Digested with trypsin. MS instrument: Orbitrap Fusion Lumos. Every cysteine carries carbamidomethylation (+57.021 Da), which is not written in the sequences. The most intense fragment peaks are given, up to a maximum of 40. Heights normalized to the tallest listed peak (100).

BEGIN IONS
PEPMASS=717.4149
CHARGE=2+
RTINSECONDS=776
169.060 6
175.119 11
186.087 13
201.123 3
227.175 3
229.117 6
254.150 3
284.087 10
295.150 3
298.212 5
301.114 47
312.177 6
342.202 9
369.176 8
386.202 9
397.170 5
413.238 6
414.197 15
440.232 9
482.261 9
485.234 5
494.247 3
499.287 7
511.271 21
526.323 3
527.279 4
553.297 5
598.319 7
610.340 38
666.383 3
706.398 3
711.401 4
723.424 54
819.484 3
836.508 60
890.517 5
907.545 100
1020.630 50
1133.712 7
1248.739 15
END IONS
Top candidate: GQDLLALIVAQHR
Estimated confidence: 99%
Precursor mass error: +0.1 ppm
Intensity explained: 94%
Bond coverage: 11 of 12
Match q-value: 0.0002
Residues the ladder does not order: G1-Q2
Labelled peaks:
907.545	y8
836.508	y7
723.424	y6
1020.630	y9
301.114	b3
610.340	y5
511.271	y4
414.197	b4
1248.739	y11
186.087	b2
175.119	y1
284.087	b3-NH3
386.202	a4
342.202	internal DLL
440.232	y3
598.319	b6
1133.712	y10
499.287	a5
413.238	internal DLLA
312.177	y2
169.060	b2-NH3
229.117	internal DL
397.170	b4-NH3
890.517	y8-NH3
298.212	internal LLA
711.401	b7
527.279	b5
819.484	y7-NH3
295.150	y2-NH3
201.123	internal DL-CO
706.398	y6-NH3
494.247	y4-NH3
227.175	internal LL